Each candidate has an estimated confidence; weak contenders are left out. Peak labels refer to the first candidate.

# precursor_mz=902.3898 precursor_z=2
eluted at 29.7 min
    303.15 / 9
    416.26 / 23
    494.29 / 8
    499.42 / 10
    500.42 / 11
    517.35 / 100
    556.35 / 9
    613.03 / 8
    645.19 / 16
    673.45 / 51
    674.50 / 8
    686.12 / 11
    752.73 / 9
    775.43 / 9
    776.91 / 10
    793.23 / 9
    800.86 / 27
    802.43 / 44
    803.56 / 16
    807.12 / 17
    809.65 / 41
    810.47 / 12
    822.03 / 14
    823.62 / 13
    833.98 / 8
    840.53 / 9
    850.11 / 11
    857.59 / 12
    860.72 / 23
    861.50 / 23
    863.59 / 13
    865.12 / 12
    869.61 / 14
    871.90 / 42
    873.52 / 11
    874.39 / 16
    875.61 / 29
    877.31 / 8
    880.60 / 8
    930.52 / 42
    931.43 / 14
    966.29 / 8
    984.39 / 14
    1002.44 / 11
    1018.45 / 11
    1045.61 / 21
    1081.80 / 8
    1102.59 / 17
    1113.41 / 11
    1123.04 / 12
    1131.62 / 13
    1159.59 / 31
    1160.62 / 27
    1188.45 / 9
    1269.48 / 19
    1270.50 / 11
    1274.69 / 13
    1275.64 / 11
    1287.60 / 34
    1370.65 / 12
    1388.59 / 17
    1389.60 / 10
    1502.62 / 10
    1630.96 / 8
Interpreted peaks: 517.35 (y4) | 673.45 (y6) | 802.43 (y7) | 930.52 (y9) | 809.65 (y18++) | 1287.60 (b16) | 1159.59 (y12) | 1160.62 (y12 isotope) | 416.26 (y3 or b5) | 1045.61 (y10) | 1269.48 (b16-H2O) | 1388.59 (b17 or y15) | 1102.59 (y11) | 874.39 (b11) | 645.19 (b8) | 803.56 (y7 isotope) | 984.39 (b13-H2O) | 1274.69 (y13) | 1370.65 (y15-H2O or b17-H2O) | 1275.64 (y13 isotope) | 500.42 (y4-NH3) | 1002.44 (b13) | 1113.41 (b14-H2O) | 1270.50 (b16-H2O isotope) | 873.52 (y8) | 499.42 (y4-H2O) | 1188.45 (b15) | 303.15 (y2) | 674.50 (y6 isotope)
Putative peptide: ADGGDGGDGGDGAEGVTLQR (confidence 0.99)
Modifications: none
Molecular formula: C69H110N24O33
Theoretical neutral mass: 1802.7667 Da
Bond coverage: 12 of 19
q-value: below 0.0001

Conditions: The sample originates from Canis lupus familiaris. The sample: treatment: GST-galectin 8 pull-down; extract: apical biotinylation and two-step affinity purification. Proteolysis was carried out with trypsin. Acquisition: CID on LTQ Orbitrap Elite. Fragments were measured at unit resolution, so match them within 0.5 m/z.